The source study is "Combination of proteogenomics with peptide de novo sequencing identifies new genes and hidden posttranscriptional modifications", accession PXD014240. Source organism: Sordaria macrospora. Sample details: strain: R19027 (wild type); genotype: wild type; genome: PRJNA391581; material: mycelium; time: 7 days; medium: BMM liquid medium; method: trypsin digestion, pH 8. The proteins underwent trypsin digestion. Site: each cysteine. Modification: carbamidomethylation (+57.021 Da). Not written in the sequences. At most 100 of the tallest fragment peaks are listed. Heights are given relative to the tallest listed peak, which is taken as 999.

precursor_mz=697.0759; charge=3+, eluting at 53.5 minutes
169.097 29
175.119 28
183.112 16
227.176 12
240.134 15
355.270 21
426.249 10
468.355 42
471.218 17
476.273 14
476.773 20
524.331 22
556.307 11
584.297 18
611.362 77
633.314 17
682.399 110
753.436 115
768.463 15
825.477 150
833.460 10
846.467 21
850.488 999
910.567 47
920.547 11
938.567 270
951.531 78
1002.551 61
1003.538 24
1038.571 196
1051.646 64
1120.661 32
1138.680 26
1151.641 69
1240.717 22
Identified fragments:
internal-PA 169.097
y1 175.119
internal-LL 227.176
internal-PAA 240.134
b3 355.270
b4 468.355
y9 2+ 476.273
y4 524.331
y5 611.362
y6 682.399
y7 753.436
b7 768.463
b8 825.477
y8-NH3 833.460
y8 850.488
a9 910.567
b9-H2O 920.547
b9 938.567
y9 951.531
y10 1038.571
b10 1051.646
b11-H2O 1120.661
b11 1138.680
y11 1151.641
Leading candidate: KLLIGQDGILSTPAASHVIR
ID confidence: very strong
Chemical formula: C93H161N27O27 | Precursor mass error: +0.2 ppm | Bonds covered: 13 of 19 | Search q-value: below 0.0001 | From protein: Phosphoglucomutase (SMACR_04221, A0A8S8ZTC5)